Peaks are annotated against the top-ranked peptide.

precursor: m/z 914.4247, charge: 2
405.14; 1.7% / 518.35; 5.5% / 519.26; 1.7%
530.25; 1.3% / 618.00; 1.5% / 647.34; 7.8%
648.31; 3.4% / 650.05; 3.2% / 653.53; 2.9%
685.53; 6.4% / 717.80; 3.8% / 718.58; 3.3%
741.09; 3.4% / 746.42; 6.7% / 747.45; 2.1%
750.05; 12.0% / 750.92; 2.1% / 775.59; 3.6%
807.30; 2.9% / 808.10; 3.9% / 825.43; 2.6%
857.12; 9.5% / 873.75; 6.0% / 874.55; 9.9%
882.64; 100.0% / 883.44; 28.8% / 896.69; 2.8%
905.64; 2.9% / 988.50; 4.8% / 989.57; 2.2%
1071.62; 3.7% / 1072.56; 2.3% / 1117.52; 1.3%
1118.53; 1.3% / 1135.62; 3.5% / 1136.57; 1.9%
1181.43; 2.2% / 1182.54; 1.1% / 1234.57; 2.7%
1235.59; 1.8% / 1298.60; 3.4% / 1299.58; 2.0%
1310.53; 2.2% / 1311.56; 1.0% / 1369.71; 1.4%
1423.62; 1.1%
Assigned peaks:
518.35 → y4
647.34 → y5 +E
746.42 → y6 +V
874.55 → y7 +K
988.50 → y8 +N
1135.62 → y9 +M(ox)
1298.60 → y10 +Y
650.05 → y10^2
685.53 → y11^2 +A
750.05 → y12^2 +E
807.30 → y13^2 +D
857.12 → y14^2 +V
530.25 → b5
1181.43 → b10
1310.53 → b11 +E
1423.62 → b12 +L
905.64 → prec-H2O^2
519.26 → y4 13C
648.31 → y5 13C
747.45 → y6 13C
989.57 → y8 13C
1136.57 → y9 13C
1182.54 → b10 13C
1299.58 → y10 13C
1311.56 → b11 13C
Peptide call: DVDEAYM(ox)NKVELE(me)SR (confidence 0.85); anything else (confidence 0.15)
Mods: oxidation on M7 and methylation on E13
Monoisotopic mass: 1826.8356 Da
Precursor mass error: -0.4 ppm
Share of listed intensity explained: 36%
Bond coverage: 12 of 14
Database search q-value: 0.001
Residues the ladder does not order: E13-R15

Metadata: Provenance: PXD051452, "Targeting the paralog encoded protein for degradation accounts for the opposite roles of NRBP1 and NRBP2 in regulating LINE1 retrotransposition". Sample source (organism): Homo sapiens. CHAPS lysis, anti-NRBP1/2 or IgG immunoprecipitation on Protein G Dynabeads, 4–12% Bis-Tris gel, in-gel trypsin digestion; nanoLC C18 on LTQ Orbitrap XL (TOP5) or Orbitrap Elite (TOP25), data-dependent acquisition. Sample conditions: strain: MCF-7; material: cells; extract: immunoprecipitate, in-gel trypsin digest. Digestion enzyme: trypsin. Fragment m/z values are accurate only to about 0.5.